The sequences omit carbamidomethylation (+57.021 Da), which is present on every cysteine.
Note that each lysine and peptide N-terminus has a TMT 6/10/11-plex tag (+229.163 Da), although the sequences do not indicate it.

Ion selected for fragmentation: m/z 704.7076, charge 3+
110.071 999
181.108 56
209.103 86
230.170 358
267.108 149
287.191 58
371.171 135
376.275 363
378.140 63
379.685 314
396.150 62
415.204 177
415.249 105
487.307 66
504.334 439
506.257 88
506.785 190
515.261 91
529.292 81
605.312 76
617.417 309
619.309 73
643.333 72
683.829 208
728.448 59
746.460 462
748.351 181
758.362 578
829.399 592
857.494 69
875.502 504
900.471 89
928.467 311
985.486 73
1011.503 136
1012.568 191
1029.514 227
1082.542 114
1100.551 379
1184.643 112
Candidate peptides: {"GQNNDAVTAHEEIQK": "99%"}
Error: -0.2 ppm
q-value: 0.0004
From protein: Zinc finger FYVE domain-containing protein 16 (Zfyve16, D4ADF6)
Location: 417-431
Order not shown by the fragments: none
Ions assigned: H immonium (110.071) | internal-AH-CO (181.108) | internal-AH (209.103) | tag ion (230.170) | internal-HE (267.108) | b1+ (287.191) | y1+ (376.275) | internal-HEE-H2O (378.140) | internal-HEE (396.150) | b2+ (415.249) | y2-NH3+ (487.307) | y2+ (504.334) | y6++ (506.785) | b3+ (529.292) | y3+ (617.417) | b10++ (619.309) | b4+ (643.333) | b11++ (683.829) | y4-H2O+ (728.448) | y4+ (746.460) | b12++ (748.351) | b5+ (758.362) | b6+ (829.399) | y5-H2O+ (857.494) | y5+ (875.502) | a7+ (900.471) | b7+ (928.467) | b8-H2O+ (1011.503) | y6+ (1012.568) | b8+ (1029.514) | b9-H2O+ (1082.542) | b9+ (1100.551) | y8+ (1184.643)

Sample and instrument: Derived from Rattus norvegicus. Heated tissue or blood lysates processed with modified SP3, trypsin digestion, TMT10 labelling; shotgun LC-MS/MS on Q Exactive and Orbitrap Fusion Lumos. The protease used was trypsin. Peptides were fragmented with HCD.